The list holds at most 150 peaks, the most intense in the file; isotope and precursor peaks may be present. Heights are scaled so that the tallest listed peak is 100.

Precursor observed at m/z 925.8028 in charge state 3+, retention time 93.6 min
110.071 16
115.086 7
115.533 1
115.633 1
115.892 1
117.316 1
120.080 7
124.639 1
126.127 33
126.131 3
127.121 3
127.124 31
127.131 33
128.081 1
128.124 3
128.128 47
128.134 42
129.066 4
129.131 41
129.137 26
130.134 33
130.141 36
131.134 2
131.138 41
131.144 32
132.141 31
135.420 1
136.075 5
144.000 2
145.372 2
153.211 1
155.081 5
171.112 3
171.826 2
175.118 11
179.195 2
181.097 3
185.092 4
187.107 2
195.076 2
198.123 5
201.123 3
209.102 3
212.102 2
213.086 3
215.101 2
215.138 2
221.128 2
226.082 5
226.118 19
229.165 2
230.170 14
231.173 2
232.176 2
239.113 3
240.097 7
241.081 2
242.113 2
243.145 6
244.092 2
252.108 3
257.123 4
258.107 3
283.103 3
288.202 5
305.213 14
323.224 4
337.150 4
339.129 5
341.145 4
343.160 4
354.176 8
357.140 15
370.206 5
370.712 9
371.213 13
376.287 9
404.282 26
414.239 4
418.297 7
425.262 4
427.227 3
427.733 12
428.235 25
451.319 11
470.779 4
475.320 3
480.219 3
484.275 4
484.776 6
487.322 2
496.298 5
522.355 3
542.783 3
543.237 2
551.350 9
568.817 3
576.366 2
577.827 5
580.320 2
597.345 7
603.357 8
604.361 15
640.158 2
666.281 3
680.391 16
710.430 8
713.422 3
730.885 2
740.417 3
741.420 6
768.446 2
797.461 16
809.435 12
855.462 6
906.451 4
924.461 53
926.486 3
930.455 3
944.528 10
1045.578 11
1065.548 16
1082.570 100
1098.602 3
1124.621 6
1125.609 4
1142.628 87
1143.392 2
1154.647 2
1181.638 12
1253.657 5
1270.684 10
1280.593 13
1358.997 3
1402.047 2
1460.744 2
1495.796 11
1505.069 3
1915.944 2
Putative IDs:
1. [+304.2071]-VFEEDPGSDPQQPTFSLTAHLR: high, 99%
Mods: a TMTpro tag on the N-terminus | Precursor mass error: +1.1 ppm | Intensity explained: 59% | Bond coverage: 16 of 21 | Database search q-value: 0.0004 | Observed mass: 2774.387 Da | Stretches of unproven order: D5-D9, P10-Q11
Fragment annotation:
1142.63 → y10
128.13 → tag reporter
128.13 → tag reporter
131.14 → tag reporter
129.13 → tag reporter
130.14 → tag reporter
126.13 → tag reporter
127.13 → tag reporter
130.13 → tag reporter
131.14 → tag reporter
127.12 → tag reporter
132.14 → tag reporter
129.14 → tag reporter
404.28 → b1
110.07 → imm H
680.39 → b3
797.46 → y7
357.14 → DPGS internal
305.21 → tag ion
1280.59 → b9
809.44 → b4
1045.58 → y9
175.12 → y1
1495.80 → y13
944.53 → y8
1270.68 → y11
551.35 → b2
376.29 → a1
710.43 → y6
354.18 → PQQ internal
597.35 → y5
120.08 → imm F
1124.62 → y10-H2O
1253.66 → y11-NH3
496.30 → y4
288.20 → y2
906.45 → b5-H2O
425.26 → y3
1125.61 → y10-NH3
341.15 → DPQ internal
126.13 → tag reporter
128.12 → tag reporter
127.12 → tag reporter
131.13 → tag reporter
580.32 → y5-NH3
242.11 → PGS internal

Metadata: Species: Mus musculus. Digestion of the proteins employed trypsin. The data come from Orbitrap Fusion Lumos.